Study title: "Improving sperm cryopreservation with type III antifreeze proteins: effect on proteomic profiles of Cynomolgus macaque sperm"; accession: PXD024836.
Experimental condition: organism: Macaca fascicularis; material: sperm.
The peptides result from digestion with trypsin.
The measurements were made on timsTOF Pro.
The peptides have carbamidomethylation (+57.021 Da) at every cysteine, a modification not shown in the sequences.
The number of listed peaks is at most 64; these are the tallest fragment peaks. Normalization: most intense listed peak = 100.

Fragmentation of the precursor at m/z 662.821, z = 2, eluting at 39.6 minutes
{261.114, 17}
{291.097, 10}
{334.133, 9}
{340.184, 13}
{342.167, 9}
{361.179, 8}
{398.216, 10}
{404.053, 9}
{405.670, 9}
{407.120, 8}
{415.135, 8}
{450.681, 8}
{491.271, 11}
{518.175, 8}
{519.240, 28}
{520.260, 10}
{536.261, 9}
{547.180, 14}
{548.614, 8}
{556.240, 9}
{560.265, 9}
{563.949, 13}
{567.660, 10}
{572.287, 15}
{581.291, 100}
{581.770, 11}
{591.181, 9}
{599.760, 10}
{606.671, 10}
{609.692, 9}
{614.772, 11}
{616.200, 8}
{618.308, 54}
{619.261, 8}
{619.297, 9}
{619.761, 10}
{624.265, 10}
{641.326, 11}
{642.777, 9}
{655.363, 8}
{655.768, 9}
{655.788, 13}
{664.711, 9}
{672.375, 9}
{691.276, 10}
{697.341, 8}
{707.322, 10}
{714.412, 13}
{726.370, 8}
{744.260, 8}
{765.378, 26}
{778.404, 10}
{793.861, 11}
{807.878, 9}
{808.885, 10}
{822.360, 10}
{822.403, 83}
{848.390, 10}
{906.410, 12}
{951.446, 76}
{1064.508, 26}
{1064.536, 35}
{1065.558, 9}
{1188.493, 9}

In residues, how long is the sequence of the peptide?
It contains 11 residues.

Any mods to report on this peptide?
No, there is none to report.

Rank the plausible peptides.
1) YPLEGFVTENR - high, 99%

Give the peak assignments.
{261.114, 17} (none)
{291.097, 10} (none)
{334.133, 9} (none)
{340.184, 13} (internal PLE)
{342.167, 9} (none)
{361.179, 8} (none)
{398.216, 10} (none)
{404.053, 9} (none)
{405.670, 9} (none)
{407.120, 8} (none)
{415.135, 8} (none)
{450.681, 8} (none)
{491.271, 11} (none)
{518.175, 8} (none)
{519.240, 28} (y4)
{520.260, 10} (none)
{536.261, 9} (none)
{547.180, 14} (none)
{548.614, 8} (none)
{556.240, 9} (none)
{560.265, 9} (b5)
{563.949, 13} (none)
{567.660, 10} (none)
{572.287, 15} (y10-H2O++)
{581.291, 100} (y10++)
{581.770, 11} (none)
{591.181, 9} (none)
{599.760, 10} (none)
{606.671, 10} (none)
{609.692, 9} (none)
{614.772, 11} (none)
{616.200, 8} (none)
{618.308, 54} (y5)
{619.261, 8} (none)
{619.297, 9} (none)
{619.761, 10} (none)
{624.265, 10} (none)
{641.326, 11} (none)
{642.777, 9} (none)
{655.363, 8} (none)
{655.768, 9} (none)
{655.788, 13} (none)
{664.711, 9} (none)
{672.375, 9} (none)
{691.276, 10} (none)
{697.341, 8} (none)
{707.322, 10} (b6)
{714.412, 13} (none)
{726.370, 8} (none)
{744.260, 8} (none)
{765.378, 26} (y6)
{778.404, 10} (none)
{793.861, 11} (none)
{807.878, 9} (none)
{808.885, 10} (none)
{822.360, 10} (none)
{822.403, 83} (y7)
{848.390, 10} (none)
{906.410, 12} (none)
{951.446, 76} (y8)
{1064.508, 26} (none)
{1064.536, 35} (y9)
{1065.558, 9} (none)
{1188.493, 9} (none)

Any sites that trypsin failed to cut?
The peptide contains none.

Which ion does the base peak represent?
m/z 581.291 is identified as y10++, representing the last 10 residues (PLEGFVTENR), charge 2+.